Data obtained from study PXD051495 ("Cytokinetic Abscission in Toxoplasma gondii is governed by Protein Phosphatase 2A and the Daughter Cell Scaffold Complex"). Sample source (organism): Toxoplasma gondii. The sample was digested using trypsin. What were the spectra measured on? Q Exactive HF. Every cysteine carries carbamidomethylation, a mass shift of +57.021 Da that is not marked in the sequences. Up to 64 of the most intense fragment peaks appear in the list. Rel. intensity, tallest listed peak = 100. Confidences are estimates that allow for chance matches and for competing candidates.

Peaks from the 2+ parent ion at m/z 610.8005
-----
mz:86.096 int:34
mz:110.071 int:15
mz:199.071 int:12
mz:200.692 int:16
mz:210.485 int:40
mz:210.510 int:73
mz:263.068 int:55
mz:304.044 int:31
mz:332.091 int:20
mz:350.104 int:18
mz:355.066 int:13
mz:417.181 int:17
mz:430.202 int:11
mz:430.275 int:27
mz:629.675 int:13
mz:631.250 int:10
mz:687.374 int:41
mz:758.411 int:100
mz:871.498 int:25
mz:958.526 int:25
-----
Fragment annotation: y4 (430.275) | y7 (687.374) | y8 (758.411) | y9 (871.498) | y10 (958.526) | b2 (263.068) | b3 (350.104) | b2-CH4SO (199.071) | b3-H2O (332.091) | immonium L/I (86.096)
Putative peptide: M[Oxidation]DSIAAADAAIR
Estimated confidence: strong
Formula: C49H85N15O19S | Calculated monoisotopic mass: 1219.5867 Da | Organism: Toxoplasma gondii | Residues the ladder does not order: M1-D2, A6-D8, A9-R12